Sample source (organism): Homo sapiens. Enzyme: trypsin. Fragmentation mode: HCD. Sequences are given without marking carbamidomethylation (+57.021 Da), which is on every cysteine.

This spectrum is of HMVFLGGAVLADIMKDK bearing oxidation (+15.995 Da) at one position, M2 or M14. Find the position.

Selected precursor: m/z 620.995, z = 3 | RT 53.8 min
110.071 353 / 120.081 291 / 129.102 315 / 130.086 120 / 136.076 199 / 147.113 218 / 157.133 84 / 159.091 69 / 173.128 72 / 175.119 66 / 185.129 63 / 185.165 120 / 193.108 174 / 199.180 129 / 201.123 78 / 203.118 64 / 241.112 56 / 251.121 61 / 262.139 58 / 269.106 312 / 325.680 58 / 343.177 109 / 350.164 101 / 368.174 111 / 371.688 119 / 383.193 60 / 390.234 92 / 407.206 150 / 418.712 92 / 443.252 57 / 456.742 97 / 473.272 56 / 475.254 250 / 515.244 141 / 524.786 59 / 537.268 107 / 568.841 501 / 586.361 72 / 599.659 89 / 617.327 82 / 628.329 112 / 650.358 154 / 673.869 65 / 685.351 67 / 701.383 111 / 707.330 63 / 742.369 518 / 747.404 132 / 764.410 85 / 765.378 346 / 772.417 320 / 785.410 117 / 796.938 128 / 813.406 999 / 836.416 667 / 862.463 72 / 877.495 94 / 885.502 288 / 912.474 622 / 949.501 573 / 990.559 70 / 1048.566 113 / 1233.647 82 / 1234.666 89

Compatible with b8 at 813.406, y7 at 836.416 and b9 at 912.474: M14. Not compatible: M2. The modification is located at M14, i.e. HMVFLGGAVLADIM[+15.9949]KDK.

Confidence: 99%
Assignments: y1 at 147.113; y2 at 262.139; y3 at 390.234; y4 at 537.268; y5 at 650.358; y5^2+ at 325.680; y6 at 765.378; y6^2+ at 383.193; y7 at 836.416; y7^2+ at 418.712; y8 at 949.501; y8^2+ at 475.254; y9 at 1048.566; y9^2+ at 524.786; y12 at 1233.647; y12^2+ at 617.327; y13^2+ at 673.869; y14^2+ at 747.404; y15^2+ at 796.938; y16^2+ at 862.463; b2 at 269.106; b3 at 368.174; b4 at 515.244; b5 at 628.329; b6 at 685.351; b6^2+ at 343.177; b7 at 742.369; b7^2+ at 371.688; b8 at 813.406; b8^2+ at 407.206; b9 at 912.474; b9^2+ at 456.742; y1-H2O at 129.102; y1-NH3 at 130.086; y4-CH4SO at 473.272; y6-CH4SO at 701.383; y7-CH4SO at 772.417; y8-CH4SO at 885.502; y8-CH4SO^2+ at 443.252; b3-H2O at 350.164; a2 at 241.112; a8 at 785.410; prec-CH4SO^3+ at 599.659; internal LA-CO at 157.133; internal LA at 185.129; immonium H at 110.071; immonium F at 120.081